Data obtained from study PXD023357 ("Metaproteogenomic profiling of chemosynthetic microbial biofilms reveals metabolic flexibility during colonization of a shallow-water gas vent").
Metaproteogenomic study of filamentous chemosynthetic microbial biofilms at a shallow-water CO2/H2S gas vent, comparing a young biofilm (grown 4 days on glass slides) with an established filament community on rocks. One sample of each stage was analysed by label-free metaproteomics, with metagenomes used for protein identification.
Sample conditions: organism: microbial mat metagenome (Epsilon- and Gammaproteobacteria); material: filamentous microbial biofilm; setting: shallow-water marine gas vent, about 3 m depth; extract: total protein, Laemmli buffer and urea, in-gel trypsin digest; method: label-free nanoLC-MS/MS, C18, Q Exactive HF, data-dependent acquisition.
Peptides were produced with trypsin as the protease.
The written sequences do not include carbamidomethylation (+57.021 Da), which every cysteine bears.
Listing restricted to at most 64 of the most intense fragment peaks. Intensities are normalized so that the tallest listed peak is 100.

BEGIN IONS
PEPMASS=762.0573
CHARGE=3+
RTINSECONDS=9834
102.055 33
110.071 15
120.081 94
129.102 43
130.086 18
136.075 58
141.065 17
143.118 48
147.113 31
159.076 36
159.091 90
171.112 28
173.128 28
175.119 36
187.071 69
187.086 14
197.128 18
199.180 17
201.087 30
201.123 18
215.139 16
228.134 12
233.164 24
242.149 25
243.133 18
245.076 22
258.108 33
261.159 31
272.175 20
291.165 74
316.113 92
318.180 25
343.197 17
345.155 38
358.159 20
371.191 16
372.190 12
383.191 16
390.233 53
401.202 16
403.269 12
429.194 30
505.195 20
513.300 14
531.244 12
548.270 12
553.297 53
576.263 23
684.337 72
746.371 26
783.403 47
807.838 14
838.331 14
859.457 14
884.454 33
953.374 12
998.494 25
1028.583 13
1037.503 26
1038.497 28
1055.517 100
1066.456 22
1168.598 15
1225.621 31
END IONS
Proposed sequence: ADEIFLGIAEGIGNTVMYVGSK
Confidence in the match: about even
Could also be: ADEIFLGIAEGLGNTVMYVGSK, about even
These differ only by I and L, which have the same mass.
Fragment ions for the first candidate:
102.055  immonium E
120.081  immonium F
129.102  y1-H2O
130.086  y1-NH3
136.075  immonium Y
143.118  internal LG-CO
147.113  y1
159.076  a2
171.112  internal LG
173.128  internal TV-CO
187.071  b2
201.087  internal AE
201.123  internal TV
215.139  internal EI-CO
228.134  internal GIG
233.164  internal IF-CO
242.149  internal GIA
243.133  internal EI
245.076  internal DE
258.108  internal AEG
261.159  internal IF
291.165  y3
316.113  b3
318.180  internal FLG
358.159  internal DEI
371.191  internal GIAE
372.190  internal GNTV
390.233  y4
401.202  a4
429.194  b4
548.270  a5
553.297  y5
576.263  b5
684.337  y6
746.371  b7
783.403  y7
859.457  b8
884.454  y8
998.494  y9
1037.503  y10-H2O
1038.497  y10-NH3
1055.517  y10
1168.598  y11
1225.621  y12